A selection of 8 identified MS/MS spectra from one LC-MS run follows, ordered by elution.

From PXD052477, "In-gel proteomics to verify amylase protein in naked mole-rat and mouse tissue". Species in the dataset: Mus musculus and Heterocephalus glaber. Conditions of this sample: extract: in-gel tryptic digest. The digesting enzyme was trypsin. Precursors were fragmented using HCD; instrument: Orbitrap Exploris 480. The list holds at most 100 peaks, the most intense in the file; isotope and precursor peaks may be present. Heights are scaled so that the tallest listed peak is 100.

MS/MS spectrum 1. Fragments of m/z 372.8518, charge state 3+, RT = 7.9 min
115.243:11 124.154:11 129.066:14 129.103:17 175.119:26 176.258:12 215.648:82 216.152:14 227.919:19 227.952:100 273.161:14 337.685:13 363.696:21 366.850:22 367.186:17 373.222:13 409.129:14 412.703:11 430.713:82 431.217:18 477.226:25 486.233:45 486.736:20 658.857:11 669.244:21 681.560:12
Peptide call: QQGEEDVRR
Probability correct: 0.99
Peak annotations: y7²⁺ (430.713); y3²⁺ (215.648); y8-NH3²⁺ (486.233); y1 (175.119); precursor-H2O³⁺ (366.850); b6-H2O (669.244); y8-NH3²⁺ 13C (486.736); y7²⁺ 13C (431.217); precursor-H2O³⁺ 13C (367.186); y4²⁺ (273.161); y3²⁺ 13C (216.152); y5²⁺ (337.685)

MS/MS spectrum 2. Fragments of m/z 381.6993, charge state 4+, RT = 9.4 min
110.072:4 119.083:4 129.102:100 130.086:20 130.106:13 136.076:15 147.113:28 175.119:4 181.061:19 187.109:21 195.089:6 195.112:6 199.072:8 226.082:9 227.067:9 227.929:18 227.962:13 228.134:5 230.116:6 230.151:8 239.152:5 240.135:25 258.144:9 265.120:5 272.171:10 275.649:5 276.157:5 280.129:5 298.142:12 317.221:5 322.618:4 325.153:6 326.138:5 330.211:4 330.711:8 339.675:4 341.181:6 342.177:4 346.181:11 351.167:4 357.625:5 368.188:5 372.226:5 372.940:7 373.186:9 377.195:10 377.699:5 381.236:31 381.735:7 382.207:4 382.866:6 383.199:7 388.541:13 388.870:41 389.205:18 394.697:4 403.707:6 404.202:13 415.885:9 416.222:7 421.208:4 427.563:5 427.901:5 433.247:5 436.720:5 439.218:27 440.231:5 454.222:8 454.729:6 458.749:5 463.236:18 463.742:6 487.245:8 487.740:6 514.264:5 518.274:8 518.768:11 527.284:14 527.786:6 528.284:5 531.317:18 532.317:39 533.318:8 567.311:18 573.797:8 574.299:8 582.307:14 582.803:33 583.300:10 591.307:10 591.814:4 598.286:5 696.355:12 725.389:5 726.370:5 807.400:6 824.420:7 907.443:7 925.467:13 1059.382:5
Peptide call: QDVQKTQEKYEK
Probability correct: 0.99
Peak annotations: y1-H2O (129.102); y9-NH3²⁺ (582.803); y1 (147.113); y3 (439.218); y1-NH3 (130.086); y7²⁺ (463.236); y4 (567.311); imm(Y) (136.076); y9-H2O²⁺ (582.307); y8²⁺ (527.284); y1-H2O 13C (130.106); y7 (925.467); y6-NH3²⁺ (404.202); y5 (696.355); y8-NH3²⁺ (518.768); y9-NH3²⁺ 13C (583.300); y9²⁺ (591.307); precursor-H2O⁴⁺ (377.195); y2-H2O (258.144); b2-NH3 (227.067); b2-H2O (226.082); y8-H2O²⁺ (518.274); y7-H2O²⁺ (454.222); y7-H2O (907.443); y6 (824.420); b3-H2O (325.153); y7²⁺ 13C (463.742); y6-H2O²⁺ (403.707); y8²⁺ 13C (527.786); y6-NH3 (807.400); y4-NH3²⁺ (275.649); y10³⁺ 13C (427.901); b3-NH3 (326.138); y2 (276.157); y10³⁺ (427.563); y8²⁺ 13C2 (528.284); y9²⁺ 13C (591.814); y3-H2O (421.208); b6-NH3²⁺ (342.177); y5-H2O²⁺ (339.675)

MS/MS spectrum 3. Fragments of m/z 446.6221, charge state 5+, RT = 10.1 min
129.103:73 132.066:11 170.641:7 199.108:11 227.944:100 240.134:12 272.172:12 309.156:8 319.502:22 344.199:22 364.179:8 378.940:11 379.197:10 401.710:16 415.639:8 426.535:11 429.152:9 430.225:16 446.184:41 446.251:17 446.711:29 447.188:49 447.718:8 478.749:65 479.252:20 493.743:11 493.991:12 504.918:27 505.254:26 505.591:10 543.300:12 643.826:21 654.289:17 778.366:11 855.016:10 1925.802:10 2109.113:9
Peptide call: KESDEKPESDKPGDNIRER
Probability correct: 0.90
Peak annotations: y8²⁺ (478.749); y13³⁺ (504.918); y13³⁺ 13C (505.254); y5²⁺ (344.199); y8³⁺ (319.502); y11²⁺ (643.826); y8²⁺ 13C (479.252); y7²⁺ (430.225); y6²⁺ (401.710); b2-H2O (240.134); y13³⁺ 13C2 (505.591)

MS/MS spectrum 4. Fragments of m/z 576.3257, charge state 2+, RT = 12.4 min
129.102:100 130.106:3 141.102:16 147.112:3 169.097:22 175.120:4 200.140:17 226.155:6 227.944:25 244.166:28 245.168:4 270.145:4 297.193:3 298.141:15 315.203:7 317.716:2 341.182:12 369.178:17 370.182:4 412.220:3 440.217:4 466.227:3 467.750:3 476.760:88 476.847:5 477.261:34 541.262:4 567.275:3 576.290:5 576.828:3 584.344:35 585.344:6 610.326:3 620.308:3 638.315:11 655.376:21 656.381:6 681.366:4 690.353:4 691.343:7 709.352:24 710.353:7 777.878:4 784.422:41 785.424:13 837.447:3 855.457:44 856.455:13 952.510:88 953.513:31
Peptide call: AKPAEAPTAAPK
Probability correct: 0.99
Peak annotations: y1-H2O (129.102); y10 (952.510); y10²⁺ (476.760); y9 (855.457); y8 (784.422); y6 (584.344); y10²⁺ 13C (477.261); y10 13C (953.513); y2 (244.166); int PA (169.097); y7 (655.376); int PAEA (369.178); b2 (200.140); int PA-CO (141.102); int PAE (298.141); y8 13C (785.424); y9 13C (856.455); int APTA (341.182); y3 (315.203); y2-H2O (226.155); y7 13C (656.381); y6 13C (585.344); int APT (270.145); int PAEA 13C (370.182); y2 13C (245.168); int PAEAPT (567.275); y1-H2O 13C (130.106); y10-H2O²⁺ (467.750); b9 (837.447); int PAEAP (466.227); b3 (297.193); y1 (147.112)

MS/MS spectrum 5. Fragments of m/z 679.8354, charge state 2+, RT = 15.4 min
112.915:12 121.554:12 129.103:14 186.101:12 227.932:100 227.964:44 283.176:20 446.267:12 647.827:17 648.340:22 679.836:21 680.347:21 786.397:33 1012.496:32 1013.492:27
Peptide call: KAM(ox)PEPQDGELK
Probability correct: 0.90
Peak annotations: y7 (786.397); y9 (1012.496); y9 13C (1013.492); precursor²⁺ (679.836); b3-CH4SO (283.176); y1-H2O (129.103); y4 (446.267)

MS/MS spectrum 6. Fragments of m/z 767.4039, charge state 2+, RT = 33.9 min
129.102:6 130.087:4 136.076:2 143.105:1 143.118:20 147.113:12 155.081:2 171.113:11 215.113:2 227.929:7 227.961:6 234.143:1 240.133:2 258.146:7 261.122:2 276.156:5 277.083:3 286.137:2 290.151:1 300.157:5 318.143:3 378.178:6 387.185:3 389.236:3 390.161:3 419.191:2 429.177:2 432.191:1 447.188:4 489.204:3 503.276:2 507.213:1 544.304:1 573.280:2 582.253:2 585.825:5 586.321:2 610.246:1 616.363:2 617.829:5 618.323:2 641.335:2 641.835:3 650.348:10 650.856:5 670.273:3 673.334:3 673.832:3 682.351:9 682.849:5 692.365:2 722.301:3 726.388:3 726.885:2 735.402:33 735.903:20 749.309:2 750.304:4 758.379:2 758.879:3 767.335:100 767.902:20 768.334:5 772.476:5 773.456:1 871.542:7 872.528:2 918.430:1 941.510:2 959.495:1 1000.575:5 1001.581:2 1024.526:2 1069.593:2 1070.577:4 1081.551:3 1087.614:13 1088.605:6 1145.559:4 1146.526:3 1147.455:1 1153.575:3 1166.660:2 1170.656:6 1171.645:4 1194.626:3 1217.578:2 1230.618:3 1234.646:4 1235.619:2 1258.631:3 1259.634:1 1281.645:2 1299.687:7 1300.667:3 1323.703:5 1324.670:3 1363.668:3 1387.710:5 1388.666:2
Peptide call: GIEM(ox)SEVRLNLEK
Probability correct: 0.99
Peak annotations: precursor-CH4SO²⁺ (735.402); precursor-CH4SO²⁺ 13C (735.903); a2 (143.118); y9 (1087.614); y1 (147.113); b2 (171.113); y11-CH4SO²⁺ (650.348); y11²⁺ (682.351); y2-H2O (258.146); y11-CH4SO (1299.687); y7 (871.542); y1-H2O (129.102); y11-CH4SO²⁺ 13C (650.856); y2 (276.156); b12 (1387.710); y6 (772.476); b3 (300.157); y11²⁺ 13C (682.849); y10²⁺ (617.829); y8 (1000.575); y10-CH4SO²⁺ (585.825); y1-NH3 (130.087); b10 (1145.559); b4 (447.188); y9-NH3 (1070.577); y10 (1234.646); y3 (389.236); b11 (1258.631); int EM(ox) (277.083); y11-H2O²⁺ (673.334); y11 (1363.668); precursor-NH3²⁺ (758.879); y11-H2O²⁺ 13C (673.832); y4 (503.276); b10²⁺ (573.280); y9-H2O (1069.593); y10-CH4SO²⁺ 13C (586.321); y5 (616.363); b4-H2O (429.177); y8 13C (1001.581); y9²⁺ (544.304); b8 (918.430); b11 13C (1259.634)

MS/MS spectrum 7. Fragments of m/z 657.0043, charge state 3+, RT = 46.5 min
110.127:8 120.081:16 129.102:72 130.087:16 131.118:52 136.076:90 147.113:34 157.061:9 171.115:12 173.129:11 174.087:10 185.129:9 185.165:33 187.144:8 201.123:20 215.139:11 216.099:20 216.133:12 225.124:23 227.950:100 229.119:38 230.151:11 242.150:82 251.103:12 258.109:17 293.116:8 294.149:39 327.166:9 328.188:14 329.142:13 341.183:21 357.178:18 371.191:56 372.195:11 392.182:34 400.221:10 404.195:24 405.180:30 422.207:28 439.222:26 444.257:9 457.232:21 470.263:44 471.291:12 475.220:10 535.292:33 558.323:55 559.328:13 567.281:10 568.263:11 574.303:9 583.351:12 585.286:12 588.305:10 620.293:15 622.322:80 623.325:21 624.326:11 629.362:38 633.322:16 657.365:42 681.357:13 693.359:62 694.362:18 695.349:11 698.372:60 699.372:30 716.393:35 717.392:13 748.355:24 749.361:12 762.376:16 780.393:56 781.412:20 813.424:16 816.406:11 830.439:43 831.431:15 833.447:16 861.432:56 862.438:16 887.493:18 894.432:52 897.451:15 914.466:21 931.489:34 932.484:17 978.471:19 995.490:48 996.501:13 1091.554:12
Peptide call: LQEVLDYLTNSASLQM(ox)K
Probability correct: 0.99
Peak annotations: imm(Y) (136.076); b2 (242.150); y5 (622.322); y1-H2O (129.102); y6 (693.359); b6 (698.372); b3 (371.191); b7 (861.432); y7 (780.393); y5-CH4SO (558.323); y8 (894.432); y9 (995.490); b4 (470.263); y8-CH4SO (830.439); y2 (294.149); y6-CH4SO (629.362); int EV (229.119); y7-CH4SO (716.393); y1 (147.113); y9-CH4SO (931.489); int LDY (392.182); y4 (535.292); y3-NH3 (405.180); b6 13C (699.372); y3 (422.207); y3-H2O (404.195); b2-NH3 (225.124); y5 13C (623.325); int EVLD (457.232); int TN (216.099); int SL (201.123); y9-NH3 (978.471); int QEV (357.178); y6 13C (694.362); int QE (258.109); b7 13C (862.438); a7 (833.447); y1-NH3 (130.087); y7-H2O (762.376); int VLD (328.188); y9 13C (996.501); y5-CH4SO 13C (559.328); b6-NH3 (681.357); y7-CH4SO 13C (717.392); y4-CH4SO (471.291); b5 (583.351); y10-NH3 (1091.554); int SL-CO (173.129); y5 13C2 (624.326); y2-CH4SO (230.151); b3 13C (372.195); int LT (215.139); int ASLQ (400.221); int LT-CO (187.144)

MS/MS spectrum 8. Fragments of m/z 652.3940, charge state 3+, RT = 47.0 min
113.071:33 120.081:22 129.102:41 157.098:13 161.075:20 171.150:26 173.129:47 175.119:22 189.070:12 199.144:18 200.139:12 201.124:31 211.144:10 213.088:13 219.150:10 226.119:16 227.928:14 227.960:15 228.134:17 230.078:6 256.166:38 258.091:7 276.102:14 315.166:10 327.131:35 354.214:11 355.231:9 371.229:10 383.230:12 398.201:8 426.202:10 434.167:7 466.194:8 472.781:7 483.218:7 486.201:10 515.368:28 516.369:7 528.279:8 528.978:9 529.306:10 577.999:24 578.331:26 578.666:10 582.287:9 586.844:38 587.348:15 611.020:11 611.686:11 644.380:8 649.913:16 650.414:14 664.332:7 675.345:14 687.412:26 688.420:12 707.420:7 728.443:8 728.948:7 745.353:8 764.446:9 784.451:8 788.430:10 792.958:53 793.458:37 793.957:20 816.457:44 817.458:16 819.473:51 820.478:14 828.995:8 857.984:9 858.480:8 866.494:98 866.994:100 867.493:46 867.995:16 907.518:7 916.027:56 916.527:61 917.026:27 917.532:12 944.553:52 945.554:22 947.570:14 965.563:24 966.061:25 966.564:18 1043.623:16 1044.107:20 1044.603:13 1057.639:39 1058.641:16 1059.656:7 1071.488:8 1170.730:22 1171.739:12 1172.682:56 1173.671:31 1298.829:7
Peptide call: SLVTVLGIPQKPIITGYR
Probability correct: 0.99
Peak annotations: y10 (1172.682); y7 (819.473); a2 (173.129); y10²⁺ (586.844); b2 (201.124); y1 (175.119); y10²⁺ 13C (587.348); y7 13C (820.478); y8 (947.570); b4-H2O (383.230); y9-H2O²⁺ (529.306); y13²⁺ (728.443); y13²⁺ 13C (728.948)